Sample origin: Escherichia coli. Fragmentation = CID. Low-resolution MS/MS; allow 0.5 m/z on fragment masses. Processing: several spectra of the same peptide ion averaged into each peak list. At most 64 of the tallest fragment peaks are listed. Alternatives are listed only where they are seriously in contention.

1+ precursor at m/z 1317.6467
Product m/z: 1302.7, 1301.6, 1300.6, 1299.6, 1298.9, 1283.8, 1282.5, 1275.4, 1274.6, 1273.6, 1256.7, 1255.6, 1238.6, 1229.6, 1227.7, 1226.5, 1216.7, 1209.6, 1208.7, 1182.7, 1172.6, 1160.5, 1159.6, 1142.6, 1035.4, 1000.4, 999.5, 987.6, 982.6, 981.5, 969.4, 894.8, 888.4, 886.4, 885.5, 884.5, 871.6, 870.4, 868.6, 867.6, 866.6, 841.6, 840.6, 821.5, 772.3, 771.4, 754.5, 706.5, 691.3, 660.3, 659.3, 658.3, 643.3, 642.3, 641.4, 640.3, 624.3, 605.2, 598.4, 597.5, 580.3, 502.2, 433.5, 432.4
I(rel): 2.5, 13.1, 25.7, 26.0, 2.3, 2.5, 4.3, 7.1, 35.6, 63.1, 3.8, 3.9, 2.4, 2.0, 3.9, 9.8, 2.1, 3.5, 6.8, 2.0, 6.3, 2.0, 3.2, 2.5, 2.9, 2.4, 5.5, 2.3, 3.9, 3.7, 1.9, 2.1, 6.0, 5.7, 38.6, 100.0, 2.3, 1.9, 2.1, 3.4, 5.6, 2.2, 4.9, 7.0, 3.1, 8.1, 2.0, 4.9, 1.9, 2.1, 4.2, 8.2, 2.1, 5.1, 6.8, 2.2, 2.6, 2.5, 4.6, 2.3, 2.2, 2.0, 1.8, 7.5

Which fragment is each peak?
y6 (658.3); y7 +L (771.4); y8 +L (884.5); prec-18 (1299.6); y6 13C (659.3); y7 13C (772.3); y8 13C (885.5)

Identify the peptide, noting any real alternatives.
TGC(cam)DLLPETVGR
Reliability: very strong

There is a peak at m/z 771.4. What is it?
m/z 771.4 is labelled y7, which refers to the last 7 residues (LPETVGR), charge 1+.